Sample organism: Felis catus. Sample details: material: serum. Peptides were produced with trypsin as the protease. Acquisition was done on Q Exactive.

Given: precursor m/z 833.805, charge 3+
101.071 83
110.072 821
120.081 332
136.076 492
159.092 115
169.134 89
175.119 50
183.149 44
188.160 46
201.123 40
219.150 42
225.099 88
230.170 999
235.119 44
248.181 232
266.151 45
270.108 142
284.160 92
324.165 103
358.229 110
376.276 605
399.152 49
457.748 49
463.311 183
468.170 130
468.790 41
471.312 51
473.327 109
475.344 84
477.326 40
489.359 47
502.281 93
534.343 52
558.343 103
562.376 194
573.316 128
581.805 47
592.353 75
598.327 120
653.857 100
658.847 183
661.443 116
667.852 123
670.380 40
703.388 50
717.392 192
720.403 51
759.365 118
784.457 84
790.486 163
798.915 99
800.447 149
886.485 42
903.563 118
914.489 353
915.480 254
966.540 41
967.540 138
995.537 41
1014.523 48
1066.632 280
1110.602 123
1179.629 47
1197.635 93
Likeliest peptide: (+229.16)-QLSGGQNPVSHVYLEVVSK(+229.16), probability 99%
Elemental formula: C106[13C]8H185N27[15N]2O33
Calculated monoisotopic mass: 2498.3899 Da
Share of listed intensity explained: 66%
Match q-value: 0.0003
Protein's organism: Felis catus
Measured neutral mass: 2498.393 Da
Residues the ladder does not order: G4-Q6, P8-V9
Annotated peaks: immonium Q at 101.071, immonium H at 110.072, immonium Y at 136.076, LS internal at 201.123, SH internal at 225.099, cleaved tag at 230.170, PVS-H2O internal at 266.151, PVS internal at 284.160, VSH internal at 324.165, b1 at 358.229, y1 at 376.276, y2 at 463.311, b2 at 471.312, b3 at 558.343, y3 at 562.376, b11-H2O²⁺ at 658.847, y4 at 661.443, b11²⁺ at 667.852, b12²⁺ at 717.392, y12-H2O²⁺ at 784.457, y5 at 790.486, b13²⁺ at 798.915, b6 at 800.447, y6 at 903.563, b7 at 914.489, y7 at 1066.632, b9 at 1110.602, b10-H2O at 1179.629, b10 at 1197.635